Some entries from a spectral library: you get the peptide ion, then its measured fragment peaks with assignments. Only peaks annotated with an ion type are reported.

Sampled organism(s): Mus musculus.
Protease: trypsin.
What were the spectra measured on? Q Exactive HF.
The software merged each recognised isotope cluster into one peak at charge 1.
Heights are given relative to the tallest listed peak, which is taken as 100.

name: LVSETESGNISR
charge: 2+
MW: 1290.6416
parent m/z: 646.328
Product m/z	intensity	Annotation
175.119	1.3	y1
185.165	44.8	a2
213.160	18.0	b2
217.082	3.0	internal SE
231.098	3.2	internal ET
262.152	1.7	y2
300.120	2.0	internal SET-H2O
318.129	1.3	internal SET
546.297	3.1	y5
633.331	27.4	y6
762.378	15.5	y7
863.422	27.8	y8
1079.496	100.0	y10
Estimated confidence: very strong